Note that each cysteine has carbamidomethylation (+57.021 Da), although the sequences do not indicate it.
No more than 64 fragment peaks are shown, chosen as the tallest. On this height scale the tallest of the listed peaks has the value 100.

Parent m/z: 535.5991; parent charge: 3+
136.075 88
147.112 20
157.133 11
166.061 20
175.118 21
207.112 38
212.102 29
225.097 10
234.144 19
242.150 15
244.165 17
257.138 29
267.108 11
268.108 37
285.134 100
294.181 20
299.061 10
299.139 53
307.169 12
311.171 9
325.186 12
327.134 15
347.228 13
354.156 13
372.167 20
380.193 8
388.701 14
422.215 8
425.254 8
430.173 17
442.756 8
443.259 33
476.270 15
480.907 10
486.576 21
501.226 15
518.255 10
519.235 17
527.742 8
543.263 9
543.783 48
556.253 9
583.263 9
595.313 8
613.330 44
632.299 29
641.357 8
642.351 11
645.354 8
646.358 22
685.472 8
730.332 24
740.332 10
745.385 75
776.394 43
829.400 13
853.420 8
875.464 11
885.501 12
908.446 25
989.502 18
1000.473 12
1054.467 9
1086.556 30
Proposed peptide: FHSFPNVYHELSK
Confidence: 0.99
PTMs: none
Error: -1.8 ppm
Intensity explained: 55%
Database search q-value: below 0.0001
Protein match: Lysophospholipase-like protein 1 (LYPLAL1, Q5VWZ2)
Residues: 203-215
Organism: Homo sapiens
Measured neutral mass: 1603.775 Da
Stretches of unproven order: none
Peak identities: [(136.075, "immonium Y"), (147.112, "y1"), (212.102, "internal PN"), (225.097, "internal HS"), (234.144, "y2"), (257.138, "a2"), (267.108, "internal HE"), (285.134, "b2"), (307.169, "y5(2+)"), (311.171, "internal PNV"), (347.228, "y3"), (354.156, "b3-H2O"), (372.167, "b3"), (380.193, "internal HEL"), (388.701, "y6(2+)"), (430.173, "internal YHE"), (476.270, "y4"), (486.576, "y12(3+)"), (501.226, "b4-H2O"), (519.235, "b4"), (543.783, "y9(2+)"), (556.253, "b9-H2O(2+)"), (613.330, "y5"), (730.332, "b6"), (740.332, "internal PNVYHE"), (776.394, "y6"), (829.400, "b7"), (875.464, "y7"), (989.502, "y8"), (1086.556, "y9")]
Apparently also in the isolation window: YYLNDLDR, 2+, precursor 536.26. Ions: y1 175.118, b2 327.134, y4 518.255, y5 632.299, y6 745.385, y7 908.446

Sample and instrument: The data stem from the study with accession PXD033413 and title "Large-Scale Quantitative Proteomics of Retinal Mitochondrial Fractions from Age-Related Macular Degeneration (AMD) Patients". organism=Homo sapiens. Recorded for this sample: material: retinal pigment epithelium, organelle-enriched fraction; clinical group: early AMD (Minnesota Grading System stage 2). Digestion enzyme: trypsin. Mass spectrometer used: Orbitrap Fusion Lumos.